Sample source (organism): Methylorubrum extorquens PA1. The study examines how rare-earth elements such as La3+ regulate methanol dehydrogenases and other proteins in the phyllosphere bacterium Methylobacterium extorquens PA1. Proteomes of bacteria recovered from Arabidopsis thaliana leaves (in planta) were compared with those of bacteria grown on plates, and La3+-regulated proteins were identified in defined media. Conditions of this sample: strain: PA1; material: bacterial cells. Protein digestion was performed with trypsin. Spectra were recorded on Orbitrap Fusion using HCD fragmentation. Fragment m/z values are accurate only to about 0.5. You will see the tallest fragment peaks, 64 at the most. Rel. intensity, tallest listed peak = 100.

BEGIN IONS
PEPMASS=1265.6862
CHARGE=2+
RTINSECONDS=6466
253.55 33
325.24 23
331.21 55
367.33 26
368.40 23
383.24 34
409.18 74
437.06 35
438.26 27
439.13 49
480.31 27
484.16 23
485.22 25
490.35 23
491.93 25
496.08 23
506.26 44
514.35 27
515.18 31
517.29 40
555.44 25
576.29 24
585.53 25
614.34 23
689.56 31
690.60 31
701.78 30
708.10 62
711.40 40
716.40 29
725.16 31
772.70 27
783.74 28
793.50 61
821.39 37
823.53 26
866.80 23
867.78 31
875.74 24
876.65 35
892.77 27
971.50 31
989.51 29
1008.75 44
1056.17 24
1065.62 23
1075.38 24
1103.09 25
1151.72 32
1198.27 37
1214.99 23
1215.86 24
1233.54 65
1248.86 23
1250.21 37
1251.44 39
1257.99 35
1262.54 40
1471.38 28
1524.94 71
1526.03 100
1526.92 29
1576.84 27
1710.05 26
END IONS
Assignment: AIFC[Carbamidomethyl]ESIANPGGVITDIAALSVIAK (strong, 90%)
Modifications: carbamidomethylation on C4 | Theoretical neutral mass: 2529.3513 Da | Precursor mass error: +2.6 ppm | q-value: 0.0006 | Measured neutral mass: 2529.358 Da | Residues whose order the peaks leave open: A1-I7, A8-N9, P10-L20, S21-V22, I23-K25
Marked peaks: 331.21: y3; 517.29: y5; 821.39: b7; 989.51: b9-17; 1524.94: y16; 1710.05: y18